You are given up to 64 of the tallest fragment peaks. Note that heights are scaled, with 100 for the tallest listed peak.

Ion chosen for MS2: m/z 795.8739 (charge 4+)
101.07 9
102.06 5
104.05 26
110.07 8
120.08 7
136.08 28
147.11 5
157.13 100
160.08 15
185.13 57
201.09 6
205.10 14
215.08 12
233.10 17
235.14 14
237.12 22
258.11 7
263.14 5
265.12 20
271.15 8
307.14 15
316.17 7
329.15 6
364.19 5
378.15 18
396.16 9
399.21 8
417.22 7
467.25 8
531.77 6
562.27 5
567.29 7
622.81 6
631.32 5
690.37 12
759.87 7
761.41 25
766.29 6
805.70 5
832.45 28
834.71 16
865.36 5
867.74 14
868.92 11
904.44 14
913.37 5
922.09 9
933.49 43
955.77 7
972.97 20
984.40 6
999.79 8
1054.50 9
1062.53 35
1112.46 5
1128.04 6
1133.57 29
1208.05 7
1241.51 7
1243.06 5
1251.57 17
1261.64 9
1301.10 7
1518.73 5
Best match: AIMTYVSC[Carbamidomethyl]FYHAFAGAEQAETAANRIC[Carbamidomethyl]K
Reliability: near certain
Share of listed intensity explained: 93%
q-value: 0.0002
Precursor neutral mass: 3179.466 Da
Residues whose order the peaks leave open: A1-I2, F13-A14, G15-E17, N24-I26
Peak annotations: {"147.11": "y1", "307.14": "y2", "690.37": "y5", "761.41": "y6", "832.45": "y7", "933.49": "y8", "467.25": "y8++", "1062.53": "y9", "531.77": "y9++", "1133.57": "y10", "567.29": "y10++", "1261.64": "y11", "631.32": "y11++", "1518.73": "y14", "759.87": "y14++", "868.92": "y16++", "904.44": "y17++", "972.97": "y18++", "1054.50": "y19++", "1128.04": "y20++", "1208.05": "y21++", "805.70": "y21+++", "1251.57": "y22++", "834.71": "y22+++", "1301.10": "y23++", "867.74": "y23+++", "922.09": "y24+++", "955.77": "y25+++", "185.13": "b2", "316.17": "b3", "417.22": "b4", "622.81": "y11-NH3++", "1243.06": "y22-NH3++", "399.21": "b4-H2O", "562.27": "b5-H2O", "157.13": "a2", "201.09": "internal AE", "205.10": "internal MT-CO", "215.08": "internal MT-H2O", "233.10": "internal MT", "235.14": "internal YV-CO", "237.12": "internal TY-CO", "258.11": "internal EQ", "263.14": "internal YV", "265.12": "internal TY", "329.15": "internal AEQ", "364.19": "internal TYV", "378.15": "internal MTY-H2O", "396.16": "internal MTY", "101.07": "Q immonium", "102.06": "E immonium", "104.05": "M immonium", "110.07": "H immonium", "120.08": "F immonium", "136.08": "Y immonium"}

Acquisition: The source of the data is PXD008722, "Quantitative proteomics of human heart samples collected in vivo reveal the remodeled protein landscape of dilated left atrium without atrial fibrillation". Origin (species): Homo sapiens. Deep label-free proteomics of cardiac biopsies taken during mitral valve surgery from patients with mitral valve regurgitation and dilated left atrium but no atrial fibrillation, comparing right atrium, left atrium and left ventricle. These runs cover only right atrial biopsies from three individuals, each pre-fractionated into 12 high-pH fractions. Experimental condition: material: right atrium biopsy; clinical group: mitral valve regurgitation; fraction: 6. The protease used was trypsin. These are HCD spectra acquired on Q Exactive.